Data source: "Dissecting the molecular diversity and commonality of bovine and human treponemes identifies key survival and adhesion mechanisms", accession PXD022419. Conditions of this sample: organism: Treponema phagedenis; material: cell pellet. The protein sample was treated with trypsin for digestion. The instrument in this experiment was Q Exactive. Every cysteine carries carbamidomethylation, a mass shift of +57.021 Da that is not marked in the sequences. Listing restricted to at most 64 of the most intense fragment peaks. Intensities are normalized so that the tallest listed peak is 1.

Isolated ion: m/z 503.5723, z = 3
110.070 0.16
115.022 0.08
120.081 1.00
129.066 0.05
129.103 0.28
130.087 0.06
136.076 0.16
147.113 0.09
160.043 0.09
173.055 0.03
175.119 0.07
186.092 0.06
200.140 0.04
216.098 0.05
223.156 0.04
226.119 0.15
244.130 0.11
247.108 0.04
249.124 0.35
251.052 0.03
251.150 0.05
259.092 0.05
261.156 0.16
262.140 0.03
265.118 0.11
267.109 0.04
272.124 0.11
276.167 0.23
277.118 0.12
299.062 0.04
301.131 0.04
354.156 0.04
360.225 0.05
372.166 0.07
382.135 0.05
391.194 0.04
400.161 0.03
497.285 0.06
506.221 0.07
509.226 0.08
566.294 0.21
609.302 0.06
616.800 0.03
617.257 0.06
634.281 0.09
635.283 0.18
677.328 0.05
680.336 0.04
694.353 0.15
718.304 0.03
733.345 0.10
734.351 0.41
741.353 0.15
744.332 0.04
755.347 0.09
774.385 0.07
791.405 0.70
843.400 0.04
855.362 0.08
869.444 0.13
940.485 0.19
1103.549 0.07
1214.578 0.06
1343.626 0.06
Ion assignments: Imm-F 120.081, a(2) 249.124, y(1)-H2O 129.103, y(8) 940.485, y(2) 261.156, Imm-H 110.070, Imm-Y 136.076, y(6) 741.353, y(7) 869.444, b(2) 277.118, y(2)-NH3 244.130, y(1) 147.113, y(9) 1103.549, y(10)-H2O 1214.578, y(1)-NH3 130.087, y(11)-H2O 1343.626, y(5)-NH3 609.302, y(4) 497.285, int. EE 259.092, y(3) 360.225, int. DEH 382.135, int. EH 267.109, int. AK 200.140, y(10)^2 616.800
Peptide call: FEEYAKDEHVNK
How sure: 0.99
Other possibilities: -
Chemical formula: C67H97N17O23; Monoisotopic mass: 1507.6943 Da; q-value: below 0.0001; Precursor neutral mass: 1507.695 Da; Order not shown by the fragments: F1-E2, D7-E8
Looks chimeric with: DGVVQDDTR [z=2] - b(2) 173.055, y(1) 175.119, b(3) 272.124, y(2) 276.167, y(3) 391.194, y(4) 506.221, y(5) 634.281, y(6) 733.345